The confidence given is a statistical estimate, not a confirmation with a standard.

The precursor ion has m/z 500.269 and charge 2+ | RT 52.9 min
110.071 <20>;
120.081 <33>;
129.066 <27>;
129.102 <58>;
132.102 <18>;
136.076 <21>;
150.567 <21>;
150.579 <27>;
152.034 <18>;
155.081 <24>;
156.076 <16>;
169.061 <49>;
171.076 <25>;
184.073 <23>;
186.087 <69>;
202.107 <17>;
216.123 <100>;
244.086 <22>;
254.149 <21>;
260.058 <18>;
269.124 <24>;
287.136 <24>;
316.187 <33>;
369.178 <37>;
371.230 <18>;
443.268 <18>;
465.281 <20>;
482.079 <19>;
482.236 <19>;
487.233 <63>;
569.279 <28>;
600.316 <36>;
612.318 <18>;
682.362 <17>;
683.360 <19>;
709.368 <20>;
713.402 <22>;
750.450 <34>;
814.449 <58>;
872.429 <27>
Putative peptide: GQTLLHM[+15.9949]AI
Conf.: very high
Also possible: none in contention
Elemental formula: C43H74N12O13S; Intensity explained: 37%; Bonds covered: 5 of 8; Protein: Rabankyrin-5 (ANKFY1, Q9P2R3); Measured neutral mass: 998.523 Da; Order taken from the database: G1-Q2, H6-A8
Peak assignments: imm. H (110.071), y1 (132.102), b2-NH3 (169.061), b2 (186.087), b3-H2O (269.124), b3 (287.136), TLLH internal (465.281), y4 (487.233), y5 (600.316), y6 (713.402), y7-CH4SO (750.450), y7 (814.449)

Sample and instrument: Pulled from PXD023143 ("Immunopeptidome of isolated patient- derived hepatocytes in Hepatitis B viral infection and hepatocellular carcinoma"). Derived from Homo sapiens. Conditions of this sample: extract: HLA-I bound peptides (immunoprecipitation). No protease digestion was performed before the peptides were measured. The mass spectrometer used was Orbitrap Fusion Lumos, with HCD as the fragmentation method.